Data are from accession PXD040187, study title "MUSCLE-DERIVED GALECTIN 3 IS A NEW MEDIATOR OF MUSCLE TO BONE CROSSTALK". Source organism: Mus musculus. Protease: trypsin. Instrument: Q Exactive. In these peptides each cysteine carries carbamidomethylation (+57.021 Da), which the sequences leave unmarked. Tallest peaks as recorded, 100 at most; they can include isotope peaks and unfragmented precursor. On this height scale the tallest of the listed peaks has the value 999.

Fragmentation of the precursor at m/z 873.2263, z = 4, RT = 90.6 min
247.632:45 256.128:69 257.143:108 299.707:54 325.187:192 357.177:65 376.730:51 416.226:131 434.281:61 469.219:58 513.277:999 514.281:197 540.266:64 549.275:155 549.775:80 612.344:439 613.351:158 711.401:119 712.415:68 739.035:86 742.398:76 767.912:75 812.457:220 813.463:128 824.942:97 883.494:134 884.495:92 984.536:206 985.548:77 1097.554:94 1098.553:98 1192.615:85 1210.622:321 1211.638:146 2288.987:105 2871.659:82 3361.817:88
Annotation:
- y4, 416.226
- y5 +P, 513.277
- y5++, 257.143
- y6 +V, 612.344
- y7 +V, 711.401
- y8 +T, 812.457
- y9 +A, 883.494
- y10 +T, 984.536
- b4, 469.219
- b11, 1097.554
- b11++, 549.275
- b12 +I, 1210.622
- b15++ +PIN, 767.912
- b11-H2O++, 540.266
- b12-H2O, 1192.615
- PIN internal, 325.187
- y5 M+1, 514.281
- b11++ M+1, 549.775
- y6 M+1, 613.351
- y8 M+1, 813.463
- y9 M+1, 884.495
- b11 M+1, 1098.553
Top hit: MSHLKVGSAADIPINISETDLSLLTATVVPPSGR
Reliability: 90%
Modified residues: none; Molecular formula: C152H257N41O50S; Precursor mass error: +6.1 ppm; Matched intensity: 78%; Source protein: Filamin-A (Flna, Q8BTM8); Location: 1960-1993; Order not fixed by the main ion series: M1-L4, K5-D11, P13-N15, I16-L24, P31-R34